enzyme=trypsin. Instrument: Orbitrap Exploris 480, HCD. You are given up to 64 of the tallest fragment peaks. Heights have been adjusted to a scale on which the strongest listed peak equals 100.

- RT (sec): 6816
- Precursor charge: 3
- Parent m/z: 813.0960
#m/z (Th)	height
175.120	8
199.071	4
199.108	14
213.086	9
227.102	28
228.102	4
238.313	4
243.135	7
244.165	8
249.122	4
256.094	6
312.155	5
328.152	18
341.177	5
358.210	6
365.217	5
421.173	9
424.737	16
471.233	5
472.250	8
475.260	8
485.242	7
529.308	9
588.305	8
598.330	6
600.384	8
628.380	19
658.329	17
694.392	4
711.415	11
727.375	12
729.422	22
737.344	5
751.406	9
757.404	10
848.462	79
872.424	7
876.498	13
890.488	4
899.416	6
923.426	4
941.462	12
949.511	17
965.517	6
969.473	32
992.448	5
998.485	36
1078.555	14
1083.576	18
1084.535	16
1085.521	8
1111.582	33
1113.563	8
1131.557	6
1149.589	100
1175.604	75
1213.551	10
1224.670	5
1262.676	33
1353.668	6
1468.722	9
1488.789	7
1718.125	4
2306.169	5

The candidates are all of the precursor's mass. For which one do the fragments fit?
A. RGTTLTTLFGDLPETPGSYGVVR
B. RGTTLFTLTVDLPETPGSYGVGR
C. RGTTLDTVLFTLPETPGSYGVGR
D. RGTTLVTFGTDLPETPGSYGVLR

D, which is RGTTLVTFGTDLPETPGSYGVLR. Counting the matched b and y ions gives 2 for A, 2 for B, 2 for C and 18 for D.

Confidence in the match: confident, 99%
Fragment ions: y1 175.12; internal-TP 199.11; internal-PE 227.10; internal-TF 249.12; internal-PET 328.15; b7 2+ 365.22; internal-FGTD 421.17; y8 2+ 424.74; y9 2+ 475.26; b5 529.31; y11 2+ 588.31; a6 600.38; b6 628.38; y6 694.39; b7-H2O 711.42; b7 729.42; y7 751.41; y8 848.46; b8 876.50; y9 949.51; y10 1078.56; b11 1149.59; y11 1175.60; b12 1262.68; b14 1488.79